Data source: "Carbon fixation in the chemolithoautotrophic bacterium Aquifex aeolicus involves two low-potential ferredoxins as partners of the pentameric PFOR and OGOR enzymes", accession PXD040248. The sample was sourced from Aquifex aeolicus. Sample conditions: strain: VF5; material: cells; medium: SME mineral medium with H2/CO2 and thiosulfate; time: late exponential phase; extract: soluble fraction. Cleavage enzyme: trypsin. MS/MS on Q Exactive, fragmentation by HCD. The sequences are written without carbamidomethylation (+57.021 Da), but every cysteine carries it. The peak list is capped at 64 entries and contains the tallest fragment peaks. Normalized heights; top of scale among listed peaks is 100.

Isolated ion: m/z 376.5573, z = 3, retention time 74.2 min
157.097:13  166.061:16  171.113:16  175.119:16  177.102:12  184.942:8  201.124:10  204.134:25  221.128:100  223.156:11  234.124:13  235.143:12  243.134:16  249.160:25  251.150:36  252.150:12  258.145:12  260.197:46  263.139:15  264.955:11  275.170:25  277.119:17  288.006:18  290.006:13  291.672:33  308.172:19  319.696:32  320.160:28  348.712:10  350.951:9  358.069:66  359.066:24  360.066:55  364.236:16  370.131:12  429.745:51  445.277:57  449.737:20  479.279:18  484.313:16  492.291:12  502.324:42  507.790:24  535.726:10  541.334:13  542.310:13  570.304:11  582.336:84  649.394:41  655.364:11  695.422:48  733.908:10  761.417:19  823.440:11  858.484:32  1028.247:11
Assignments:
| m/z | ion |
|---|---|
| 204.134 | y(2)+ |
| 275.170 | y(3)+ |
| 445.277 | y(5)+ |
| 582.336 | y(6)+ |
| 291.672 | y(6)++ |
| 695.422 | y(7)+ |
| 858.484 | y(8)+ |
| 429.745 | y(8)++ |
| 479.279 | y(9)++ |
| 507.790 | y(10)++ |
| 171.113 | b(2)+ |
| 258.145 | y(3)-NH3+ |
| 308.172 | int. LHG |
| 320.160 | int. GVY |
Proposed sequence: LGVYLHGLAGK
How sure: 99%
Molecular formula: C53H86N14O13 | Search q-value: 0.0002 | Protein match: Bifunctional NAD(P)H-hydrate repair enzyme Nnr (nnr, O67377) | Taxon: Aquifex aeolicus | Order taken from the database: G7-L8, G10-K11